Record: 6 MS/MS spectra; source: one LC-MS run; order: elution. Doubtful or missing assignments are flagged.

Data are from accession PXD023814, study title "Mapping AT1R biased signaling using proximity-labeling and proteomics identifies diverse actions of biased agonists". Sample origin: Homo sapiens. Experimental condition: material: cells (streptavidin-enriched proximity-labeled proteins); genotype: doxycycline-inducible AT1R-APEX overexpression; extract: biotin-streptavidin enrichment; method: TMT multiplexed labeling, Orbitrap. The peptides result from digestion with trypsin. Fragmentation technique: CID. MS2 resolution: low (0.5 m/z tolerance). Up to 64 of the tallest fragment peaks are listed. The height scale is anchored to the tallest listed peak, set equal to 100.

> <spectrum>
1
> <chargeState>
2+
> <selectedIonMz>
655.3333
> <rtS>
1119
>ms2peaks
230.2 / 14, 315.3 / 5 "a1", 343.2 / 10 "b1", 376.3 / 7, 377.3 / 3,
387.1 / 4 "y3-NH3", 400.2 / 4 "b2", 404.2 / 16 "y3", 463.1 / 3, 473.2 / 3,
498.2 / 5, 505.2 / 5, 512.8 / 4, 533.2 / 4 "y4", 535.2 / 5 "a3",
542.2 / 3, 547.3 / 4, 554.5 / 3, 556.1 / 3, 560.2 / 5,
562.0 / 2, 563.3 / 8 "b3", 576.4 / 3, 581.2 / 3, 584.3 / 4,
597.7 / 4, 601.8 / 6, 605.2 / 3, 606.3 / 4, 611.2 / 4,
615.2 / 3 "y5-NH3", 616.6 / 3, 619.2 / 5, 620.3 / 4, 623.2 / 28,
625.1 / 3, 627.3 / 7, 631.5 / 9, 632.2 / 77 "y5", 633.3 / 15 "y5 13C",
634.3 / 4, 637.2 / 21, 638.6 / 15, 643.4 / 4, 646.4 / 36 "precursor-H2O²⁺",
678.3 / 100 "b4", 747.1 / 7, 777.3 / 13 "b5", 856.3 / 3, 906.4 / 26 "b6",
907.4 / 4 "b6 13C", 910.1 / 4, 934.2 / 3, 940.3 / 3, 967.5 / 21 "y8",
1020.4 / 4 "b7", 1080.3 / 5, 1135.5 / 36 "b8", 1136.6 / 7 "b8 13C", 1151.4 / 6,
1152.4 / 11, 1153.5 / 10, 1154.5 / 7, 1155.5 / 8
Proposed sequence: [+229.1629]-LGYDVENDR 99%
PTMs: a TMT 6/10/11-plex tag on the N-terminus; Formula: C53[13C]4H89N14[15N]O20; Precursor error: +0.6 ppm; Species: Homo sapiens; Order taken from the database: none

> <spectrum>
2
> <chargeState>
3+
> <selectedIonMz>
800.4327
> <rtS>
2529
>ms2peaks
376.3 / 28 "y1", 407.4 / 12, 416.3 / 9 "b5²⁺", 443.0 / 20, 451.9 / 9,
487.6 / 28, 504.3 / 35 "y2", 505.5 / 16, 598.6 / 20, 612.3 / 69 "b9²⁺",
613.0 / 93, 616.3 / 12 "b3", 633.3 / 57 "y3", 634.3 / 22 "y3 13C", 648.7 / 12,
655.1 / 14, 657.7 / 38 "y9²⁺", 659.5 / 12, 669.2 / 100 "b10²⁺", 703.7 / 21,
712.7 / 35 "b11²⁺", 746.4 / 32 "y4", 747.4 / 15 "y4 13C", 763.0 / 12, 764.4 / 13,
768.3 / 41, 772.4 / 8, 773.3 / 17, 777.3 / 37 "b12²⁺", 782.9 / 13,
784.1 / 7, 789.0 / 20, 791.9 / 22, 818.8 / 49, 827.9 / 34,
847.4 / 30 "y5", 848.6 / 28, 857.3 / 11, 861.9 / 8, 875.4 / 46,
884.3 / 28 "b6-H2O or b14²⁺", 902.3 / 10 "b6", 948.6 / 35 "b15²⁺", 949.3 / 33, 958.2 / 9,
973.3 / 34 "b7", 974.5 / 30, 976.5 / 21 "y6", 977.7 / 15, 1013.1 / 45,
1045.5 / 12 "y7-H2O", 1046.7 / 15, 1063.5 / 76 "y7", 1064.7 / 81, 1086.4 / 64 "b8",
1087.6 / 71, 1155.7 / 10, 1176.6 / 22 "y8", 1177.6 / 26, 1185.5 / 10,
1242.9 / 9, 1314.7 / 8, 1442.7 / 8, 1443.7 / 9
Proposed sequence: [+229.1629]-QEEQSAAIHISETLEQK[+229.1629] 99%
PTMs: a TMT 6/10/11-plex tag on the N-terminus and a TMT 6/10/11-plex tag on K17; Formula: C97[13C]8H173N25[15N]2O36; Precursor error: +0.7 ppm; Species: Homo sapiens; Order taken from the database: Q1-E3, Q4-S5

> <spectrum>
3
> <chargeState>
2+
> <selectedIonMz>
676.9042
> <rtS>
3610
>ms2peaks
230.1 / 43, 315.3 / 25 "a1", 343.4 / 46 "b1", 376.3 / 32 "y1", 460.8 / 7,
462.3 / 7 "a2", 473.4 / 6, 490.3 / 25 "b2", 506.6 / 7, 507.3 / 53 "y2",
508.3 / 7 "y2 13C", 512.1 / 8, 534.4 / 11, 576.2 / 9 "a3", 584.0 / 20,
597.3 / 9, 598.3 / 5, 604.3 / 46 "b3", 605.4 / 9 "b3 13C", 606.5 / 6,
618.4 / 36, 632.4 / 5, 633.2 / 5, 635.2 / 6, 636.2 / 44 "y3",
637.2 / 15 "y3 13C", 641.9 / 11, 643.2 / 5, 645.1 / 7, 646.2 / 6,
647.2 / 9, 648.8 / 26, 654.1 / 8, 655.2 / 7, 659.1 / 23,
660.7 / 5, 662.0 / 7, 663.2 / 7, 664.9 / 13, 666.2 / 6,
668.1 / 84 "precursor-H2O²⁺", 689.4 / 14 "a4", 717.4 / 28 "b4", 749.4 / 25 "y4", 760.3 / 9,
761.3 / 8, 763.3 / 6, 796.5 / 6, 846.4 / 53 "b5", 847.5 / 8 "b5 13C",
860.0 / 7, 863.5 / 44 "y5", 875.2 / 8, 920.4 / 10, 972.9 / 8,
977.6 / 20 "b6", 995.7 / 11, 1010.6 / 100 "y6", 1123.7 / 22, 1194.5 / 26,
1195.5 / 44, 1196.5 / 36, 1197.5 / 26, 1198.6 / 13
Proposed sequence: [+229.1629]-IFNIEMK[+229.1629] 99%
PTMs: a TMT 6/10/11-plex tag on the N-terminus and a TMT 6/10/11-plex tag on K7; Formula: C57[13C]8H107N11[15N]2O15S; Precursor error: -0.1 ppm; Order taken from the database: none

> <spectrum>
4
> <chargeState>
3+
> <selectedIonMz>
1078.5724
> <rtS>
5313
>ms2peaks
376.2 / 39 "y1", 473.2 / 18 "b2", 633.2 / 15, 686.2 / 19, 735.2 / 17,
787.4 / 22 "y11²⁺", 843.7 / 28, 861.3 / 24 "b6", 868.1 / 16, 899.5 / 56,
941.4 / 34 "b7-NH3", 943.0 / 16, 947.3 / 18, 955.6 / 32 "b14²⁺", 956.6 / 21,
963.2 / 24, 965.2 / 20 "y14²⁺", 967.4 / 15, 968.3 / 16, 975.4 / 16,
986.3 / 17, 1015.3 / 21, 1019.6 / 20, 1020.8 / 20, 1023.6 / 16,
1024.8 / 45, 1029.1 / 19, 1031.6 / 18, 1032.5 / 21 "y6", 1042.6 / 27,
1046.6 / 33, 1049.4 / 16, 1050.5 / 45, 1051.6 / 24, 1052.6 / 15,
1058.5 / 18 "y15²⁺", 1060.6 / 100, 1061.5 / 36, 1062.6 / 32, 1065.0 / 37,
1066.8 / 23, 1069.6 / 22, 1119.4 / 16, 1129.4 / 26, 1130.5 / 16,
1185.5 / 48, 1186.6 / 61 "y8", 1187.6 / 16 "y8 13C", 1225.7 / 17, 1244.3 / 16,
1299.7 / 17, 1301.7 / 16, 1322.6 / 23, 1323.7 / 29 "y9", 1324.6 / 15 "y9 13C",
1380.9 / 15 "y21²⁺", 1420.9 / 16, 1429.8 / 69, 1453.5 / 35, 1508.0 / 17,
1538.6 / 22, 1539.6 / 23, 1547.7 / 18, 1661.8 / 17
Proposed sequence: [+229.1629]-QDVTSTPC[+57.0215]WIEIHLHGPLQ[+0.9840]WLDK[+229.1629] selected as M+1 50% or [+229.1629]-QDVTSTPC[+57.0215]WIEIHLHGPLQWLDK[+229.1629] selected as M+2 20% or something else 30%

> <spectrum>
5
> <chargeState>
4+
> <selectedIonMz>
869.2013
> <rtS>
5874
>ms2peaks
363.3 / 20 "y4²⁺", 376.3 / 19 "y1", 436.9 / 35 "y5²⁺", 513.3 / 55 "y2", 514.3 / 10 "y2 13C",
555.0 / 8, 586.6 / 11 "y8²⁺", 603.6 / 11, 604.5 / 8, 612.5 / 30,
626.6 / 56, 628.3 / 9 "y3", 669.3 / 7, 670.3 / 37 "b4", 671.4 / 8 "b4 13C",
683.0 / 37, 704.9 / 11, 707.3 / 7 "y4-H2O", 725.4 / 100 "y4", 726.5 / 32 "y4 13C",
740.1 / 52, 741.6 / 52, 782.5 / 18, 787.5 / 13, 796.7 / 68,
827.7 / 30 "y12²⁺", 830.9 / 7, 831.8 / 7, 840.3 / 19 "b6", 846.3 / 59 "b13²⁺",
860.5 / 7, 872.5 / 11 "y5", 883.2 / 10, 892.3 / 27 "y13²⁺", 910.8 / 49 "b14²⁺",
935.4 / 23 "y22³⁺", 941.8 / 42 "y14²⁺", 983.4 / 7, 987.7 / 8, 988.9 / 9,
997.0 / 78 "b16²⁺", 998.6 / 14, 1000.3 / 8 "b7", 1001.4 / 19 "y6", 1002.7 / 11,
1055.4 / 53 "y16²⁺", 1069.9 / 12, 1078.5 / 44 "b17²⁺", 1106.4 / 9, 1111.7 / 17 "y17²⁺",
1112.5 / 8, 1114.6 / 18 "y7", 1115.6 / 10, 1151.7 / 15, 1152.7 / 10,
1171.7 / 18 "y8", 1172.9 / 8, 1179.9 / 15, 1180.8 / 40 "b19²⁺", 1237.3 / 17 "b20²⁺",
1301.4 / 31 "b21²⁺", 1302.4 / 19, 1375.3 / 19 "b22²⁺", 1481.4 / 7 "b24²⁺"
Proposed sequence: [+229.1629]-VLLDAVC[+57.0215]N[+0.9840]HLNLVEGDYFGLEFPDHK[+229.1629] 60% or [+229.1629]-VLLDAVC[+57.0215]NHLN[+0.9840]LVEGDYFGLEFPDHK[+229.1629] 20% or something else 20%

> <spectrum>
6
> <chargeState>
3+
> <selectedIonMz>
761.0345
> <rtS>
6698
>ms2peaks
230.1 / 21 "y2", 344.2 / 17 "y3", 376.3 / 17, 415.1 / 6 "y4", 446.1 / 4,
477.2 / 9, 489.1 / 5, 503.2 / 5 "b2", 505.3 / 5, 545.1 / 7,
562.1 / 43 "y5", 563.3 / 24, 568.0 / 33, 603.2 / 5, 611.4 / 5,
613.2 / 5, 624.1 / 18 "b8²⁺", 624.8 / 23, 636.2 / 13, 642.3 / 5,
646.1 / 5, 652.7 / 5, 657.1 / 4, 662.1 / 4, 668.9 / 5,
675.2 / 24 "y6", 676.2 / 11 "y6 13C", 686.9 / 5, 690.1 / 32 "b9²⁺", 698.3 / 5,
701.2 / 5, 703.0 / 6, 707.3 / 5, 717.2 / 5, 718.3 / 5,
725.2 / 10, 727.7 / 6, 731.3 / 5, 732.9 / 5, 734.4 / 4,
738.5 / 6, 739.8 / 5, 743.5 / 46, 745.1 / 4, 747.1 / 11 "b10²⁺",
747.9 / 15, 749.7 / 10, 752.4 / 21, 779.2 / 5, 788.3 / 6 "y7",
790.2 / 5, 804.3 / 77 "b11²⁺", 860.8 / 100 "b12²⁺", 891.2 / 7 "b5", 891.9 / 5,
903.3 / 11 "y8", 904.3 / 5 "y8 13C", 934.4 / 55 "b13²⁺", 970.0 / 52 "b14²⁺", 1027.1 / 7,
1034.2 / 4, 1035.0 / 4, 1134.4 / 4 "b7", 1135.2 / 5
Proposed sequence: [+229.1629]-C[+57.0215]LDC[+57.0215]INELMDILFANPN 90%
PTMs: a TMT 6/10/11-plex tag on the N-terminus, carbamidomethylation on C1 and carbamidomethylation on C4; Formula: C95[13C]4H158N23[15N]O31S3; Precursor error: +1.1 ppm; Order taken from the database: C1-L2, D3-I5, N6-E7, P16-N17